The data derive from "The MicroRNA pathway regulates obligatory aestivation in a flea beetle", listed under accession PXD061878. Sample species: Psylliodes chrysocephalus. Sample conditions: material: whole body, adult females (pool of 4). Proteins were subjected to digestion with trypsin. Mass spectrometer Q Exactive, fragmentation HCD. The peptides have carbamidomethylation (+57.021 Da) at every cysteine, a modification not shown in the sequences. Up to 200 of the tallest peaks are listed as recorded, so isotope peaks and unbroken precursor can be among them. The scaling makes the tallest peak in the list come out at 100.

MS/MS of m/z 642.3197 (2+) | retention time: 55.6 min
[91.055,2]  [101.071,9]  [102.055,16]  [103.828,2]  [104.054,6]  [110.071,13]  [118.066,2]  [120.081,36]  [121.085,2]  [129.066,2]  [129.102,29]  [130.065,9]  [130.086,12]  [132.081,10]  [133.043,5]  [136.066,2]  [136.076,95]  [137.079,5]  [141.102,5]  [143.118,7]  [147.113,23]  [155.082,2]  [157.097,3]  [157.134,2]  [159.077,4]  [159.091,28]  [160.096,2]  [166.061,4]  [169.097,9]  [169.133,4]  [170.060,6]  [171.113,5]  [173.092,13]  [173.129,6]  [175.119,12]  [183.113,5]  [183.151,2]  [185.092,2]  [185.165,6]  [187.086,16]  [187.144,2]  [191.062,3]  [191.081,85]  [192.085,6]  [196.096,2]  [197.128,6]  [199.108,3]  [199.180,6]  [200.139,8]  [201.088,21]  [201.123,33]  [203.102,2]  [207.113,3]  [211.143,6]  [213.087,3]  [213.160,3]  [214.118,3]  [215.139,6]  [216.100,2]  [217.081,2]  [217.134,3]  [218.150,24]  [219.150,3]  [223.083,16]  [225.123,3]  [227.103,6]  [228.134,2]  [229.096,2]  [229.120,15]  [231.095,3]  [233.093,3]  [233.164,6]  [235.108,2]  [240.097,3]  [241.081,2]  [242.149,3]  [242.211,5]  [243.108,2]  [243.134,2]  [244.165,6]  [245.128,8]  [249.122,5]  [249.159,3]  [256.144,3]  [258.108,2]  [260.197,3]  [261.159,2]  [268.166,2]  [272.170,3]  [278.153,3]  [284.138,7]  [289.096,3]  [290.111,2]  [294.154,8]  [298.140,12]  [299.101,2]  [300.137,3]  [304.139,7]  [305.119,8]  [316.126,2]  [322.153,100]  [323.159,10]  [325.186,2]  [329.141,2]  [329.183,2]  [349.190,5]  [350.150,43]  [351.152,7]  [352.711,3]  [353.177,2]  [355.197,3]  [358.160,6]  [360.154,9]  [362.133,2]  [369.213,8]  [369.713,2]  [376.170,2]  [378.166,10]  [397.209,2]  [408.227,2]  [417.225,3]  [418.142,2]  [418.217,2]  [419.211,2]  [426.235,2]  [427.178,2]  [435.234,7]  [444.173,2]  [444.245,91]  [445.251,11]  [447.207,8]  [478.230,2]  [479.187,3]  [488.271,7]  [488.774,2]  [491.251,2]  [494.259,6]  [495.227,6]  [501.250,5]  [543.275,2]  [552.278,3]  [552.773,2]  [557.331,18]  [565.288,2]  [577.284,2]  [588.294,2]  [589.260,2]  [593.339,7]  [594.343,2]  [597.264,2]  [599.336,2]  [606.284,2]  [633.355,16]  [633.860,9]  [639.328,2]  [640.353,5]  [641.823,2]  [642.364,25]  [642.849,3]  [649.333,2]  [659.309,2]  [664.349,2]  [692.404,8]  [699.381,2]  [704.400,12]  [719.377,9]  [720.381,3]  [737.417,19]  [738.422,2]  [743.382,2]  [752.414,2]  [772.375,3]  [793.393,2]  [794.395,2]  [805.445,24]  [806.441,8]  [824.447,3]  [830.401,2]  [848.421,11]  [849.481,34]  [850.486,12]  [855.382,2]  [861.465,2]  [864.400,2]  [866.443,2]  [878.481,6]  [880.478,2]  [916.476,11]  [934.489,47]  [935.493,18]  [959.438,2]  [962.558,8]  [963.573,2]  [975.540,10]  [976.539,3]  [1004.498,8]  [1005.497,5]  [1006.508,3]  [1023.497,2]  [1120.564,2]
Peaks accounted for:
| m/z | ion |
|---|---|
| 102.055 | imm E |
| 120.081 | imm F |
| 121.085 | imm F isotope |
| 129.102 | y1-18 |
| 130.086 | y1-17 |
| 136.076 | imm Y |
| 137.079 | imm Y isotope |
| 147.113 | y1 |
| 159.091 | imm W |
| 160.096 | imm W isotope |
| 173.092 | internal EA-28 |
| 183.151 | internal LP-28 |
| 199.108 | internal PE-28 |
| 200.139 | y2-18 |
| 201.088 | internal EA |
| 201.123 | y2-17 |
| 203.102 | internal ET-28 |
| 211.143 | internal LP |
| 213.087 | internal ET-18 |
| 218.150 | y2 |
| 227.103 | internal PE |
| 231.095 | internal ET |
| 233.164 | internal FL-28 |
| 249.122 | internal TF |
| 261.159 | internal FL |
| 298.140 | internal PEA |
| 322.153 | a2 |
| 323.159 | a2 isotope |
| 329.183 | y3-18 |
| 350.150 | b2 |
| 351.152 | b2 isotope |
| 360.154 | internal ETF-18 |
| 378.166 | internal ETF |
| 426.235 | y4-18 |
| 444.245 | y4 |
| 445.251 | y4 isotope |
| 479.187 | b3 |
| 491.251 | internal ETFL |
| 552.278 | y9-17^2+ |
| 557.331 | y5 |
| 704.400 | y6 |
| 805.445 | y7 |
| 806.441 | y7 isotope |
| 916.476 | y8-18 |
| 934.489 | y8 |
| 935.493 | y8 isotope |
| 1120.564 | y9 |
Suggested sequence: YWETFLPEAK (firm, 99%)
PTMs: none
Elemental formula: C63H86N12O17
Precursor error: +1.1 ppm
Backbone bonds with an ion: 8 of 9
Protein: PX domain-containing protein (PSYICH_LOCUS13221, A0A9P0D2J9)
Species: Psylliodes chrysocephalus